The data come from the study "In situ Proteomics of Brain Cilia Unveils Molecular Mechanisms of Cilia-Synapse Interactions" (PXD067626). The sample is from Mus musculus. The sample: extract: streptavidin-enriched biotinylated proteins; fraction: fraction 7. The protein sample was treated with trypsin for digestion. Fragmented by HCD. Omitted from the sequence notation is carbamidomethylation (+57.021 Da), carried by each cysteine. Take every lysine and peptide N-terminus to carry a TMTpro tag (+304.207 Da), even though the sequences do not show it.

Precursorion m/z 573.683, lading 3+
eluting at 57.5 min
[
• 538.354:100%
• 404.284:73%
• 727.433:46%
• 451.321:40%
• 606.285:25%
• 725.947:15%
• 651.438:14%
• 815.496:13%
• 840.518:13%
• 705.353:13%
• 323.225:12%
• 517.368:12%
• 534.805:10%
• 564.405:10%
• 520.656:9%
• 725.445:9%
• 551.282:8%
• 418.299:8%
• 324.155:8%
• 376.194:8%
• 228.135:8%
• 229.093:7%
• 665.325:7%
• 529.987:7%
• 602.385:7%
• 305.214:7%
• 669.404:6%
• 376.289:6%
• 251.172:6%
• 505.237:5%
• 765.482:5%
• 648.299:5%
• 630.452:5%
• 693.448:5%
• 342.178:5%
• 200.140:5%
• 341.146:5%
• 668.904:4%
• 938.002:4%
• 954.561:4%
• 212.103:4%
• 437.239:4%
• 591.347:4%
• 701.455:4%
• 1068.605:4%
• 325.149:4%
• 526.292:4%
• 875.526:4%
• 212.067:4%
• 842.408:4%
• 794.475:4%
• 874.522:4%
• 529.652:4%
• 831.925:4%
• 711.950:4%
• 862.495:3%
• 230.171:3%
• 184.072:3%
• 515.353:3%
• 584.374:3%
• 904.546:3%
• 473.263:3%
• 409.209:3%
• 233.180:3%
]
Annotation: y1 = 451.321 | y2 = 538.354 | y3 = 651.438 | y4 = 765.482 | b1 = 404.284 | b4 = 727.433 | b5 = 840.518 | b6 = 954.561 | b7 = 1068.605 | y5-NH3 = 862.495 | a1 = 376.289 | internal LN-CO = 200.140 | internal LN = 228.135 | internal NN = 229.093 | internal PPE = 324.155 | internal LNN = 342.178 | internal PPEL = 437.239 | internal PPELN = 551.282 | internal PPELNN = 665.325 | intact tag = 305.214
Peptide: VPPELNNISK
P(correct): 0.99
Could also be: none
Chemical formula: C65[13C]14H133N15[15N]4O22; Monoisotopic mass: 1718.0224 Da; Cleavages seen: 7 of 9; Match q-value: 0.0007; Precursor neutral mass: 1718.027 Da; Residues whose order the peaks leave open: P2-E4